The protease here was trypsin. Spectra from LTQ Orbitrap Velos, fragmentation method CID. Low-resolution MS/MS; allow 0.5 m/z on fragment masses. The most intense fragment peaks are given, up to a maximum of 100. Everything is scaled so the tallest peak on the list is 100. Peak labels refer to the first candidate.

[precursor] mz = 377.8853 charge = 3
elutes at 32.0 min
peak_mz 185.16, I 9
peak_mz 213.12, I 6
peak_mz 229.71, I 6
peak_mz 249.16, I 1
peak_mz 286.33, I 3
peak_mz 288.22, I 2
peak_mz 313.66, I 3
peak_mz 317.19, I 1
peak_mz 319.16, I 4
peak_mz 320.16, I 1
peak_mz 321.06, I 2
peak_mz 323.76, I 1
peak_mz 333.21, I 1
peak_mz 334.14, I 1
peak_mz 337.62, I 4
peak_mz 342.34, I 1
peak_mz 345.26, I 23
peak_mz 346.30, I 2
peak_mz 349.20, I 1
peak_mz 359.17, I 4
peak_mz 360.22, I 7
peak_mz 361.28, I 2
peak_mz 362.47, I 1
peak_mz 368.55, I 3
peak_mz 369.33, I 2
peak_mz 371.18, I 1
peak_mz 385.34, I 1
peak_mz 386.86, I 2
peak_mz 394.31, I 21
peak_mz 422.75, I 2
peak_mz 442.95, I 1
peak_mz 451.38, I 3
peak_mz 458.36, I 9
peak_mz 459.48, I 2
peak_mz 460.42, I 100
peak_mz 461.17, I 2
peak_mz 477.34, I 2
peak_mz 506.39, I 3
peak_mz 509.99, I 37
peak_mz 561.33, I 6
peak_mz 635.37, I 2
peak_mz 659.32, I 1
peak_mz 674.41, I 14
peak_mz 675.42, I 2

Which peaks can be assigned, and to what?
- 229.71: y4++
- 286.33: y5++
- 345.26: y3 or b3
- 394.31: y7++ or b7++
- 458.36: y4
- 459.48: y4 13C
- 561.33: b5
- 674.41: b6
- 675.42: b6 13C

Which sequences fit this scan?
KSESELLGLR
Assignment confidence: 95%

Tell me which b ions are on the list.
b5 and b6.

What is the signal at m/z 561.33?
Assignment for m/z 561.33: b5, i.e. the first 5 residues (KSESE), charge 1+.

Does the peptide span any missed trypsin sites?
The count is 1, after K1.

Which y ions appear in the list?
y4 and y5.